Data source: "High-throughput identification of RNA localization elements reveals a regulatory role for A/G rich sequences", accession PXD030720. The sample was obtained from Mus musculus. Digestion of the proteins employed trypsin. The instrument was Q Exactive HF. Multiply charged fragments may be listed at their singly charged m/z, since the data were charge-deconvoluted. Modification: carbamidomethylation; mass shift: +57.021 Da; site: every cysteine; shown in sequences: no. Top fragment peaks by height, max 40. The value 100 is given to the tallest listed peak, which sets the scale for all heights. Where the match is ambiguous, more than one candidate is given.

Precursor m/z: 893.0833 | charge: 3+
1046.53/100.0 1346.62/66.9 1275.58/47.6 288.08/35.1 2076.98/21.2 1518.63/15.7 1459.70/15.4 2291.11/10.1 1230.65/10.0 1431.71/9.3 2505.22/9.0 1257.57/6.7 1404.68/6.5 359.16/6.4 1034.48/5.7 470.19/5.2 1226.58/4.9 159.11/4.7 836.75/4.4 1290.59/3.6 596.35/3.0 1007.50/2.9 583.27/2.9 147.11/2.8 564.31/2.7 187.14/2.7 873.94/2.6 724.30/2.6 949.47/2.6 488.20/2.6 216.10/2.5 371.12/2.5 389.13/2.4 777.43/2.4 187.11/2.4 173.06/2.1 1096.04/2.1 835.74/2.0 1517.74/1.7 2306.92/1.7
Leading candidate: DGDVTITN[Deamidated]DGATILSMM[Oxidation]DVDHQIAK 25%; alternatively DGDVTITN[Deamidated]DGATILSM[Oxidation]MDVDHQIAK 25%
These differ only in where the modification sits.
Precursor neutral mass: 2676.228 Da
Explained peaks for the first candidate: 147.11 is y1 | 173.06 is b2 | 288.08 is b3 | 389.13 is internal TN[Deamidated]DG | 470.19 is b5-H2O | 488.20 is b5 | 583.27 is b6-H2O | 596.35 is y5 | 835.74 is y23+++ | 1226.58 is y11-CH4SO | 1290.59 is y11 | 2291.11 is y21